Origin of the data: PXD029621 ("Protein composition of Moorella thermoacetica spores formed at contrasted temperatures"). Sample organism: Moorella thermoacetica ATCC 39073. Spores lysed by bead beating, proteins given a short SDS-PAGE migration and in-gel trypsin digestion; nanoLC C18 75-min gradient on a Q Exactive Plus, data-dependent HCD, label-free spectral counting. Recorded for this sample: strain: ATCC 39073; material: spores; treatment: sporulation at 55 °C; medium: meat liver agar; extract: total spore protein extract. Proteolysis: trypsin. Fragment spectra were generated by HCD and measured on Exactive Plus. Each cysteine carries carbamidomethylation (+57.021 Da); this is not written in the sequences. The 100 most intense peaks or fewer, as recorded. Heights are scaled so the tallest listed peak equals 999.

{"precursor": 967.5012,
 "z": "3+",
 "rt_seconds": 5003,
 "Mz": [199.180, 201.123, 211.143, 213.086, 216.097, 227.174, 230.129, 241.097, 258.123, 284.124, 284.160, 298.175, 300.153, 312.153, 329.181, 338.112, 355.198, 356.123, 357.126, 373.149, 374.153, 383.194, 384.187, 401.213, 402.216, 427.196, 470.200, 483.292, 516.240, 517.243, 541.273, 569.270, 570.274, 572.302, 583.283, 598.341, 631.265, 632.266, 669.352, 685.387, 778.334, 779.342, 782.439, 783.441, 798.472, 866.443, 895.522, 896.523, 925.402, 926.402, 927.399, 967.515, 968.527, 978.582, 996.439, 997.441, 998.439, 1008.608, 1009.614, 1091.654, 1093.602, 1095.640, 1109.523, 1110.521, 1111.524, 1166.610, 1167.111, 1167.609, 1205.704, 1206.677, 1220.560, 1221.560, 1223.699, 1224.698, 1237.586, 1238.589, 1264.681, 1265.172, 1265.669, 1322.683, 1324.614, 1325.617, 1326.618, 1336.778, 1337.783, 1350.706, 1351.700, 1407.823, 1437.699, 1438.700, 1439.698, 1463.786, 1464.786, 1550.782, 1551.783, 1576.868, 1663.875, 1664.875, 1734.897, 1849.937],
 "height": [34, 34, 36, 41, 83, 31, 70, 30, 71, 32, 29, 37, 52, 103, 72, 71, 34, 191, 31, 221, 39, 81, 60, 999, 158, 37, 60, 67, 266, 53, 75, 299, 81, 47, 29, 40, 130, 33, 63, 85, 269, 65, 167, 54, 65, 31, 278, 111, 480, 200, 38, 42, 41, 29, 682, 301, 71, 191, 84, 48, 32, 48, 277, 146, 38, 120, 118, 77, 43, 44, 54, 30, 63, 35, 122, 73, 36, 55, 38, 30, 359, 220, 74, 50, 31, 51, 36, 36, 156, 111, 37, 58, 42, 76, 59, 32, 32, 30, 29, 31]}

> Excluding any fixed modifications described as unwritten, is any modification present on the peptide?
No, nothing to report.

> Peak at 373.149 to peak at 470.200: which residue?
Spacing 97.051 -> proline (P), residue mass 97.053.

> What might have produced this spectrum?
#1 WADPVPISGKDALLISQLAFFDDPER (confidence 0.99)

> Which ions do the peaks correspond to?
int. LL-CO 199.180, int. IS 201.123, int. PI 211.143, int. DP 213.086, int. SQ 216.097, int. LL 227.174, a2 230.129, b2 258.123, int. ADP 284.124, int. PIS 298.175, int. DAL 300.153, int. DPV 312.153, int. ISQ 329.181, int. PISG 355.198, b3 373.149, b3+i 374.153, int. ADPV 383.194, y3-NH3 384.187, y3 401.213, y3+i 402.216, b4 470.200, int. PISGK 483.292, y4 516.240, y4+i 517.243, a5 541.273, b5 569.270, b5+i 570.274, y5 631.265, y5+i 632.266, y6 778.334, y6+i 779.342, b8 866.443, y7 925.402, y7+i 926.402, y7+2i 927.399, y8 996.439, y8+i 997.441, y8+2i 998.439, y9 1109.523, y9+i 1110.521, y9+2i 1111.524, y21^2 1166.610, y21^2+i 1167.111, y21^2+2i 1167.609, y10-NH3 1220.560, y10-NH3+i 1221.560, y10 1237.586, y10+i 1238.589, y23^2 1264.681, y23^2+i 1265.172, y23^2+2i 1265.669, y11 1324.614, y11+i 1325.617, y11+2i 1326.618, b13 1350.706, b13+i 1351.700, y12 1437.699, y12+i 1438.700, y12+2i 1439.698, b14 1463.786, b14+i 1464.786, y13 1550.782, y13+i 1551.783, b15 1576.868, y15 1734.897, y16 1849.937